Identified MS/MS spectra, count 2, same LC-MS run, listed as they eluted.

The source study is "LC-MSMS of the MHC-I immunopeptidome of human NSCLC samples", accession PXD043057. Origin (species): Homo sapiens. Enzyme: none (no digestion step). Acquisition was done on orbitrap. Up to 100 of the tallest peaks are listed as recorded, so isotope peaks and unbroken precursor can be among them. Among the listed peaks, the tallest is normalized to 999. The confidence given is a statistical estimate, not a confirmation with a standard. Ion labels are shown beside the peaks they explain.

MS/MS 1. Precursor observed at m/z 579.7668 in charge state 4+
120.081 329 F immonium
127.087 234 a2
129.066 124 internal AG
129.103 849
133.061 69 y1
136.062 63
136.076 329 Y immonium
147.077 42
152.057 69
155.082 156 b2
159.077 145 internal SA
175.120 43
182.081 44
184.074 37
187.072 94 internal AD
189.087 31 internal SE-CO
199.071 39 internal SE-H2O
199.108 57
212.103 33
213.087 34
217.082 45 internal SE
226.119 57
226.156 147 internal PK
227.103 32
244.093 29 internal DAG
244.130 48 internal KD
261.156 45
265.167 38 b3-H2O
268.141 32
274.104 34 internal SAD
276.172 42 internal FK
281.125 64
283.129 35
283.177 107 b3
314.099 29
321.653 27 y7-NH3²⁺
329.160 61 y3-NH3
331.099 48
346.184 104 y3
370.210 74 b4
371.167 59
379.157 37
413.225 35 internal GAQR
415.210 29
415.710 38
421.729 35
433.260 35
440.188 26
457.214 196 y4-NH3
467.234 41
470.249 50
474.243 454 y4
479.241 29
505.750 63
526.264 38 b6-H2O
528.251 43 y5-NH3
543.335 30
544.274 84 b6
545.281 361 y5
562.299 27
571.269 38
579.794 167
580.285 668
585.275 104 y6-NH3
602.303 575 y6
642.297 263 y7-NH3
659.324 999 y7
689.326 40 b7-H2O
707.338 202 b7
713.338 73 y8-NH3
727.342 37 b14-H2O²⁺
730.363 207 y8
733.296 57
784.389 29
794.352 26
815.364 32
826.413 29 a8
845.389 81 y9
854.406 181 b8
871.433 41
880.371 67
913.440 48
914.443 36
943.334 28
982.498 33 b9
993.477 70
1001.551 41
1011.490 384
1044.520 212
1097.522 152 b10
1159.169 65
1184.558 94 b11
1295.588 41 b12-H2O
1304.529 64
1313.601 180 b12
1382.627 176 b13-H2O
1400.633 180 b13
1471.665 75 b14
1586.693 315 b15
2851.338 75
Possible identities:
- GPKSSSYFKDSESADAGGAQRGN (confidence 0.99)
Mods: none | Calculated monoisotopic mass: 2315.0414 Da | Precursor error: -1.4 ppm | Explained intensity: 64% | Bonds covered: 19 of 22 | Protein: Sorting nexin-9 (SNX9, Q9Y5X1) | Species: Homo sapiens

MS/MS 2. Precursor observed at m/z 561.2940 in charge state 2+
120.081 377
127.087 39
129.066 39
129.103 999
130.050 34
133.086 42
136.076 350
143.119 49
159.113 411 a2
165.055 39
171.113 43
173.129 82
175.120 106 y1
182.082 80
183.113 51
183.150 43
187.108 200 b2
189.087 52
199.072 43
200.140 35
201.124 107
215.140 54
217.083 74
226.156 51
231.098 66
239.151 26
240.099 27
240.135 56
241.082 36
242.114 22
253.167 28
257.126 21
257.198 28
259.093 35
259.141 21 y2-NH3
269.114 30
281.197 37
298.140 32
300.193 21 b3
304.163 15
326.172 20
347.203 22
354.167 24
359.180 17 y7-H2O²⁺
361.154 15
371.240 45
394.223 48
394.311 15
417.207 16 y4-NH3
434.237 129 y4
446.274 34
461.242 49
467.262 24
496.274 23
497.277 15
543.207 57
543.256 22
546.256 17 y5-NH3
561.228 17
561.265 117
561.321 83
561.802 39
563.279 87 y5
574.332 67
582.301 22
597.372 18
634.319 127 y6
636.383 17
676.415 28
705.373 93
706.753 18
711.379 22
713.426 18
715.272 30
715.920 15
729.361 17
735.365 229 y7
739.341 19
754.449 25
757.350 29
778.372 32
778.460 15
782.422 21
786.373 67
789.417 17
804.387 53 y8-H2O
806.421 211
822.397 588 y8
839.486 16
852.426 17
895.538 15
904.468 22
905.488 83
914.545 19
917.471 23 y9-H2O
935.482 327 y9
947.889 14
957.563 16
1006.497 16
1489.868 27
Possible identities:
- SVISTAEGTTR (confidence 0.99)
Mods: none | Calculated monoisotopic mass: 1120.5724 Da | Precursor error: +0.9 ppm | Explained intensity: 33% | Bonds covered: 7 of 10 | Protein: Girdin (CCDC88A, Q3V6T2) | Species: Homo sapiens